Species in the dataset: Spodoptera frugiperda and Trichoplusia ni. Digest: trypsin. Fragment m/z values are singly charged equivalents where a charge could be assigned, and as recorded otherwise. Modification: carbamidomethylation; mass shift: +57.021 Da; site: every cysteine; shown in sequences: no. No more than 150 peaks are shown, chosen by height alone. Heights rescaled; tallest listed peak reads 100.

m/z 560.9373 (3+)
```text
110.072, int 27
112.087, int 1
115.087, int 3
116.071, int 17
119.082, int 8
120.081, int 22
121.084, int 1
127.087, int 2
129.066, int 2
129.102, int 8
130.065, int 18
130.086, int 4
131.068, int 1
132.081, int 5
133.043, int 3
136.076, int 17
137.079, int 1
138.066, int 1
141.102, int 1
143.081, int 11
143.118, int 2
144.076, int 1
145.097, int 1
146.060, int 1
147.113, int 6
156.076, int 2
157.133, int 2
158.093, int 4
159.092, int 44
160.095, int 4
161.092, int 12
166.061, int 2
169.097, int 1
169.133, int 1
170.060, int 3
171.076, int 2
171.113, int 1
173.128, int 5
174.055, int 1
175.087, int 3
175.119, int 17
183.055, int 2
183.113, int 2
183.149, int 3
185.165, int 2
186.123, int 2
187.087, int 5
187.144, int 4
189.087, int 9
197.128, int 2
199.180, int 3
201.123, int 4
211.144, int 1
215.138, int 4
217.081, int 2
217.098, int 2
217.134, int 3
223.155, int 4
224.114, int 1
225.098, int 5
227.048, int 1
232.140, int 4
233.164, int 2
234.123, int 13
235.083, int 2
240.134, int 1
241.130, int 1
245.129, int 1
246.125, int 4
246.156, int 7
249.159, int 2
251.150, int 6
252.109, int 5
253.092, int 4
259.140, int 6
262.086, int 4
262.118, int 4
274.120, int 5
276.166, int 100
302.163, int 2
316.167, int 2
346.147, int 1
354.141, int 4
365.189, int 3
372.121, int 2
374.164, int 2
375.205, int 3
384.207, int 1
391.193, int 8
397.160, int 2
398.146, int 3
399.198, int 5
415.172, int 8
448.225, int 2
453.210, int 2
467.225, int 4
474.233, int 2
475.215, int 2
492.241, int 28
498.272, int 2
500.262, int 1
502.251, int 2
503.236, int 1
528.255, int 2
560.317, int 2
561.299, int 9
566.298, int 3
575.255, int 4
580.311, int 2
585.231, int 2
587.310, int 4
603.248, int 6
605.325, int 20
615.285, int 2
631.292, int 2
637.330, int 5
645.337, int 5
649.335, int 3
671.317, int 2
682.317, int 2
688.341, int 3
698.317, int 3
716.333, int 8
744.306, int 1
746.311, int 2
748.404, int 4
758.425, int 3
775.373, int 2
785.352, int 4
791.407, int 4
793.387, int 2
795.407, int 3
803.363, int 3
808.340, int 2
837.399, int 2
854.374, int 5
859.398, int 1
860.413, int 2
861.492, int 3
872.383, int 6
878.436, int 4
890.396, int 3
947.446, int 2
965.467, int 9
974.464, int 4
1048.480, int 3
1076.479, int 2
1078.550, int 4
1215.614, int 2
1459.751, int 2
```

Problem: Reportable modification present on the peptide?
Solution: No modification to report.

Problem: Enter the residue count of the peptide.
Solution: 14 residues long.

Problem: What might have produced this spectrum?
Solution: STYNHLSSWLTDTR
Conf.: very strong, 99%

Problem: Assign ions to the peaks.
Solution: 175.119 y1, 276.166 y2, 391.193 y3, 492.241 y4, 605.325 y5, 791.407 y6, 878.436 y7, 965.467 y8, 1078.550 y9, 1215.614 y10, 189.087 b2, 603.248 b5, 716.333 b6, 803.363 b7, 890.396 b8, 1076.479 b9, 158.093 y1-NH3, 259.140 y2-NH3, 374.164 y3-NH3, 474.233 y4-H2O, 475.215 y4-NH3, 587.310 y5-H2O, 171.076 b2-H2O, 785.352 b7-H2O, 872.383 b8-H2O, 161.092 a2, 575.255 a5, 688.341 a6, 775.373 a7, 1048.480 a9, 173.128 internal LS-CO, 183.113 internal LS-H2O, 187.144 internal LT-CO, 197.128 internal LT-H2O, 201.123 internal LS, 215.138 internal LT, 217.081 internal TD, 223.155 internal HL-CO, 224.114 internal NH-CO, 246.125 internal SW-CO, 251.150 internal HL, 252.109 internal NH, 274.120 internal SW, 415.172 internal YNH, 528.255 internal YNHL, 110.072 Imm-H, 112.087 Imm-R-NH3, 136.076 Imm-Y, 159.092 Imm-W, 137.079 Imm-Y iso1, 160.095 Imm-W iso1

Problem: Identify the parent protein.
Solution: Ras-related protein Rab-14 (LOC118273678, A0A2H1WYQ7, Spodoptera frugiperda), residues 97 to 110 (other genes whose proteins hold it: 1).

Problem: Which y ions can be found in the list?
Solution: y1, y2, y3, y4, y5, y6, y7, y8, y9 and y10.